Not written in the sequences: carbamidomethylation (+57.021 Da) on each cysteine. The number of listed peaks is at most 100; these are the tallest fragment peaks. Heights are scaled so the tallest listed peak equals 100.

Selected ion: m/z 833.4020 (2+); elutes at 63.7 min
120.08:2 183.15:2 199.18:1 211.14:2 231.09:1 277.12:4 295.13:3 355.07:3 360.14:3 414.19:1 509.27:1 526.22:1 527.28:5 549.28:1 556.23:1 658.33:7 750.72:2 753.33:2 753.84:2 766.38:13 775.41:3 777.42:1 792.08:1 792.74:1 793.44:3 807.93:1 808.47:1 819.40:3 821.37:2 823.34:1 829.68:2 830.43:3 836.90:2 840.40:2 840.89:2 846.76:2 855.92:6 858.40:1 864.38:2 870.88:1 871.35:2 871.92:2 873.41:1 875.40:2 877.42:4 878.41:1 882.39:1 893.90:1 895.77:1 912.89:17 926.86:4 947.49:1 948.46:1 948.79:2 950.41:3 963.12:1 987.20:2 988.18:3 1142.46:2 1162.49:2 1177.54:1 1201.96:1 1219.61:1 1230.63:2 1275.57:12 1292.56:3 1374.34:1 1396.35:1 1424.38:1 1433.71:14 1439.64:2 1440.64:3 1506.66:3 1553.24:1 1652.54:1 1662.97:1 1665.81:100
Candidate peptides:
  LLFDNLESDDLESR (0.90)
PTMs: none
Theoretical neutral mass: 1664.7893 Da
Precursor mass error: +0.1 ppm
Bond coverage: 5 of 13
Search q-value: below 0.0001
Measured neutral mass: 1664.789 Da
Fragment annotation: y7 821.37, y8 +E 950.41, y10 +NL 1177.54, y11 +D 1292.56, y12 +F 1439.64, a2 199.18, precursor 1665.81, y12 13C 1440.64

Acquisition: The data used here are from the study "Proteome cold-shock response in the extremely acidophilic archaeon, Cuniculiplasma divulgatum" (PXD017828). The sample analysed here came from Cuniculiplasma divulgatum. Recorded for this sample: strain: S5 (JCM 30642T); material: cells; medium: modified DSMZ medium 88. For digestion, trypsin was used.